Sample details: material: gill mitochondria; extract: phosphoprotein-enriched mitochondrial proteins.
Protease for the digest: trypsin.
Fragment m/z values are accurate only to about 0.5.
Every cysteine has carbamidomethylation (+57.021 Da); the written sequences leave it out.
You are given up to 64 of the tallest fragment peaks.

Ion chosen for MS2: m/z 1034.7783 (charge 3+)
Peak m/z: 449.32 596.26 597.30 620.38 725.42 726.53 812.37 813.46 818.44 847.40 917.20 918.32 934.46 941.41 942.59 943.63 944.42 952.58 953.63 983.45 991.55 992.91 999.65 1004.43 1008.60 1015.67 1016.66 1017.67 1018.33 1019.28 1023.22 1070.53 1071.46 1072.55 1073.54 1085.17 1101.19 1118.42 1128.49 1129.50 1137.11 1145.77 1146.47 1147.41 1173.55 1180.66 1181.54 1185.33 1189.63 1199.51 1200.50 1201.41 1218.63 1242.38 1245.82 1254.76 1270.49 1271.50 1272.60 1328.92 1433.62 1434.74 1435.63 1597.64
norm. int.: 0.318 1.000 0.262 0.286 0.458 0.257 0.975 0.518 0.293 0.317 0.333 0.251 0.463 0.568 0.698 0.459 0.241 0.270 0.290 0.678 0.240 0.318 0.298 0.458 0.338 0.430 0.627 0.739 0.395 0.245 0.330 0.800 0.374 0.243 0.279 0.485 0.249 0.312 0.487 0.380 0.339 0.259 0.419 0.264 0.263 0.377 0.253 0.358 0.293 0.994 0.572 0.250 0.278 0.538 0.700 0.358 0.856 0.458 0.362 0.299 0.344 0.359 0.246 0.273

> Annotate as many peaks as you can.
449.32 y(3) +CNR, 596.26 y(4) +F, 725.42 y(5) +E, 812.37 y(6) +S, 941.41 y(7) +E, 1070.53 y(8) +E, 1199.51 y(9) +E, 1270.49 y(10) +A, 1433.62 y(11) +Y, 1085.17 y(17)²⁺, 1128.49 y(18)²⁺ +S, 1185.33 y(19)²⁺ +N, 1242.38 y(20)²⁺ +L, 620.38 b(5), 847.40 b(7) +LN, 934.46 b(8) +S, 1218.63 b(11) +VGQ, 917.20 b(15)²⁺, 952.58 b(16)²⁺ +A, 1146.47 b(19)²⁺ +EEE, 1189.63 b(20)²⁺ +S, 1073.54 b(10)-NH3, 597.30 y(4) iso1, 726.53 y(5) iso1, 813.46 y(6) iso1, 1071.46 y(8) iso1, 1200.50 y(9) iso1, 1271.50 y(10) iso1, 1434.74 y(11) iso1

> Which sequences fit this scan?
{"NKYDVLNSVGQQCYYAEEESEFCNR": "99%"}

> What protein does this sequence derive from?
Phospholipid scramblase (CGI_10006166, K1PNC5), residues 238 to 262 (other genes whose proteins hold it: 4).

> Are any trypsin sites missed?
Yes; the enzyme missed 1, after K2.

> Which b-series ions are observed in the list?
b5, b7, b8, b11, b15, b16, b19 and b20.

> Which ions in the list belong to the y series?
y3, y4, y5, y6, y7, y8, y9, y10, y11, y17, y18, y19 and y20.